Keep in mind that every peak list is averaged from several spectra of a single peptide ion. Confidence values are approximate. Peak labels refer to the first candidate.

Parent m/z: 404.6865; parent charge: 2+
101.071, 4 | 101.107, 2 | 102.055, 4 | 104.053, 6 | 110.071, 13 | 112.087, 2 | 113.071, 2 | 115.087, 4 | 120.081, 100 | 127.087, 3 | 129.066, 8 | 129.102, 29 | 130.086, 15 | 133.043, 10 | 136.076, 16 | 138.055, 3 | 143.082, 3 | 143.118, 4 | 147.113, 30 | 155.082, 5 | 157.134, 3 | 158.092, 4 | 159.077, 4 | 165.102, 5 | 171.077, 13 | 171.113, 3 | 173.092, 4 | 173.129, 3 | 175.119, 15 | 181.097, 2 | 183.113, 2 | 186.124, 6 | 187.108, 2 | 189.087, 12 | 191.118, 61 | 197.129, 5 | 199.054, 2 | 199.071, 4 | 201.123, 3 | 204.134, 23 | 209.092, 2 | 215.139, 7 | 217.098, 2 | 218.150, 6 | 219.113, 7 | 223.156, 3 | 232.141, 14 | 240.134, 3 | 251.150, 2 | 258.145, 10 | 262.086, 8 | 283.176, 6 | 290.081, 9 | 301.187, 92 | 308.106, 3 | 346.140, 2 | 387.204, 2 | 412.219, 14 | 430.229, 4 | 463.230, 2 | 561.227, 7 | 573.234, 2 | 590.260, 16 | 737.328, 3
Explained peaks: 101.107 imm. K, 102.055 imm. E, 120.081 imm. F, 127.087 int. PG-CO, 129.102 y1-H2O, 130.086 y1-NH3, 133.043 imm. C(cam), 147.113 y1, 155.082 int. PG, 186.124 y2-H2O, 187.108 y2-NH3, 191.118 a2, 204.134 y2, 219.113 b2, 262.086 int. C[+57.0215]E-CO, 283.176 y3-H2O, 290.081 int. C[+57.0215]E, 301.187 y3, 308.106 int. FC[+57.0215], 412.219 y4-H2O, 430.229 y4, 573.234 y5-NH3, 590.260 y5, 737.328 y6
Ranking:
- AFC[+57.0215]EPGK 99%
Mods: carbamidomethylation on C3 | Protein's organism: Escherichia coli

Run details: Sample organism: Escherichia coli. Peptides were fragmented with HCD.